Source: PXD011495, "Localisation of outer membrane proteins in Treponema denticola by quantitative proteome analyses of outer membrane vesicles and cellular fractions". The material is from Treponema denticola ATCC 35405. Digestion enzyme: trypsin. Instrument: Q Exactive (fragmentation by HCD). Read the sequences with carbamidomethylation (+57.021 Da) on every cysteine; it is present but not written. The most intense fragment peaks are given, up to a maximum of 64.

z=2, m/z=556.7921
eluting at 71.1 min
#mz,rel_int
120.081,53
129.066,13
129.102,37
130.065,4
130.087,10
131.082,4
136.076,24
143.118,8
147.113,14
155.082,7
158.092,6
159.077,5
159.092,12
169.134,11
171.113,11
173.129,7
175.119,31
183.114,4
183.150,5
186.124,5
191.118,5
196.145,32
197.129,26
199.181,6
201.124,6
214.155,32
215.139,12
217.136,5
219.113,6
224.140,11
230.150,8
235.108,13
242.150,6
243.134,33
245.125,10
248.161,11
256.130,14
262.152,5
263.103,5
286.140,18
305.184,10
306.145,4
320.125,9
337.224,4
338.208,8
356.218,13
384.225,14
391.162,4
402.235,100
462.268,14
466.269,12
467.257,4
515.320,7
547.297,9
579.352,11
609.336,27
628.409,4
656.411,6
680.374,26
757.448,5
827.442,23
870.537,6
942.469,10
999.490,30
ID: IGDFAFSISR, very high, 99%
Formula: C51H77N13O15
Calculated mass: 1111.5662 Da
Precursor error: +3.1 ppm
Intensity explained: 32%
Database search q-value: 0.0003
Source protein: Na/Pi cotransporter family protein (TDE_1964, Q73LA1)
Protein's organism: Treponema denticola
Precursor neutral mass: 1111.570 Da
Ion assignments: 175.119 [y1], 262.152 [y2], 462.268 [y4], 609.336 [y5], 680.374 [y6], 827.442 [y7], 942.469 [y8], 999.490 [y9], 171.113 [b2], 286.140 [b3], 158.092 [y1-17], 245.125 [y2-17], 143.118 [a2], 306.145 [internal AFS], 320.125 [internal GDF], 391.162 [internal GDFA], 120.081 [immonium F]
Another precursor seems to contribute: QILELIPGTK, 2+, precursor 556.34. Ions: 147.113 [y1], 242.150 [b2], 248.161 [y2], 305.184 [y3], 402.235 [y4], 515.320 [y5], 757.448 [y7]